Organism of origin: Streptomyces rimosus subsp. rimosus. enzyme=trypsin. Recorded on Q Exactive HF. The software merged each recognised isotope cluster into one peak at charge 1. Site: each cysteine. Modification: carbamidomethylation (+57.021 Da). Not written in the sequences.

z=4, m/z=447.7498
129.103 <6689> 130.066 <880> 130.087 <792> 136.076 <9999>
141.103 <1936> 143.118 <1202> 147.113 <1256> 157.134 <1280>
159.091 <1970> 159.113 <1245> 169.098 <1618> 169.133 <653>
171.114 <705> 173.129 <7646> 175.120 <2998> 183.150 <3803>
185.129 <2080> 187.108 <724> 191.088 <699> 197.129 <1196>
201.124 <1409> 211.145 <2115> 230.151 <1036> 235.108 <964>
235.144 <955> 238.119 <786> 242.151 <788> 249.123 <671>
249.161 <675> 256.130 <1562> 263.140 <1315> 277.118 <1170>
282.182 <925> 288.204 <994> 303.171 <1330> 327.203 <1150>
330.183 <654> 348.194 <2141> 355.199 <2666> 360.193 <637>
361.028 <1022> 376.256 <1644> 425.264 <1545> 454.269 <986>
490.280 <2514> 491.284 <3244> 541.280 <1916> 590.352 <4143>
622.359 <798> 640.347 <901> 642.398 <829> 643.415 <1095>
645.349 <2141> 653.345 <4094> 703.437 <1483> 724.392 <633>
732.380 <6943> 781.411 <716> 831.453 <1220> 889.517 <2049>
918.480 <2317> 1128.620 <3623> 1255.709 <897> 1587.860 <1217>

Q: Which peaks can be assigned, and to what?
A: 175.120: y1 +R; 288.204: y2 +I; 425.264: y3 +H; 645.349: y5 +GY; 732.380: y6 +S; 831.453: y7 +V; 918.480: y8 +S; 1128.620: y10 +PL; 1587.860: y14; 201.124: b2 +SI; 173.129: a2; 282.182: internal IPA; 136.076: imm Y

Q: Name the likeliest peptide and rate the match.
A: SIPAYKPLSVSGYHIR, confident

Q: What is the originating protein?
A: Methylmalonyl-CoA mutase (scpA2, A0ABY3YYR0), residues 222 to 237.

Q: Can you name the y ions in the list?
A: y1, y2, y3, y5, y6, y7, y8, y10 and y14.

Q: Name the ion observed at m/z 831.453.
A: The ion at m/z 831.453 is y7, corresponding to the last 7 residues (VSGYHIR), charge 1+.